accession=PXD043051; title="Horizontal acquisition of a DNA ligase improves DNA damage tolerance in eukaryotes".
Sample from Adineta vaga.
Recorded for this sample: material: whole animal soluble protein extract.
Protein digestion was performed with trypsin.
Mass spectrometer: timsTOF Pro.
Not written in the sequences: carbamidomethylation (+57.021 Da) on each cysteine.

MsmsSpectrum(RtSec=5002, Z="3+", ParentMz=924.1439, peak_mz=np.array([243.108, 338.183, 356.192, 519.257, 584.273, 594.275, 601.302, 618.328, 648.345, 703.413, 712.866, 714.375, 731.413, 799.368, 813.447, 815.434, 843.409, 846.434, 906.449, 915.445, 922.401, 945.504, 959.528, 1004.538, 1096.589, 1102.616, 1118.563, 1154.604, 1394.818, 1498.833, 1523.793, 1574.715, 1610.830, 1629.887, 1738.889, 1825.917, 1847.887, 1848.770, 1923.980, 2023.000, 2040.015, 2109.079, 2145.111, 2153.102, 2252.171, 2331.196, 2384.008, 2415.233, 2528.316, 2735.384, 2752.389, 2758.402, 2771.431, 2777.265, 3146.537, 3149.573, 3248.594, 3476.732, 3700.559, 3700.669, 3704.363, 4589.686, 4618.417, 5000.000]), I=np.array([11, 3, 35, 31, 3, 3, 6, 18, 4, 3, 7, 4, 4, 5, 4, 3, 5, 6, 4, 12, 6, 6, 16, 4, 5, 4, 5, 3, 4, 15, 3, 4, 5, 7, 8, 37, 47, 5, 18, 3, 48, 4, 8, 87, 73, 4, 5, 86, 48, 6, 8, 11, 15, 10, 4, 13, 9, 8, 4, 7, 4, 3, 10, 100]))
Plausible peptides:
#1 NQLYVIDVSQSVEQAHPNALEFLR (almost certain, 99%)
Modified residues: none
Monoisotopic mass: 2769.4086 Da
Explained intensity: 59%
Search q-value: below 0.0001
Measured neutral mass: 2769.410 Da
Peak identities: {"b2": 243.108, "b3-H2O": 338.183, "b3": 356.192, "b4": 519.257, "b5-NH3": 601.302, "b5": 618.328, "y11++": 648.345, "a6": 703.413, "y12++": 712.866, "b6-NH3": 714.375, "b6": 731.413, "b7": 846.434, "b16++": 906.449, "b8": 945.504, "y8": 959.528, "y9": 1096.589, "y13": 1523.793, "y14": 1610.830, "y15": 1738.889, "y16": 1825.917, "b18": 2023.000, "y18": 2040.015, "y19": 2153.102, "y20": 2252.171, "y21": 2415.233, "y22": 2528.316}